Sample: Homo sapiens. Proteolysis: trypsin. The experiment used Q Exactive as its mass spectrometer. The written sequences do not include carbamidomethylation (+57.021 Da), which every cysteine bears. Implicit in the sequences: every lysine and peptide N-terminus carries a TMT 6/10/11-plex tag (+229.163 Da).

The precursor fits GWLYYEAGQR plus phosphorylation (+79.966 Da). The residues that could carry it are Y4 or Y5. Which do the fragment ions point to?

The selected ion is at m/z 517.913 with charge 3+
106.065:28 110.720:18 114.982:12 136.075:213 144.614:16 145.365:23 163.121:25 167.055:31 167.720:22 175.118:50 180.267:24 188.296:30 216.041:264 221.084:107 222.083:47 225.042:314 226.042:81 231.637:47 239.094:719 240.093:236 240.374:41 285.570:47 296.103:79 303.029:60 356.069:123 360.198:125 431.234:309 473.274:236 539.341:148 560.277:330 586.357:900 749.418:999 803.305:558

Compatible with b4 at 749.418 and y6 at 803.305: Y5. Not compatible: Y4. The position is Y5, as in GWLYY(+79.97)EAGQR.

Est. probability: 99%
Peak assignments:
* 175.118 = y1
* 360.198 = y3
* 431.234 = y4
* 560.277 = y5
* 803.305 = y6
* 473.274 = b2
* 586.357 = b3
* 749.418 = b4
* 136.075 = immonium Y
* 216.041 = immonium Y(ph)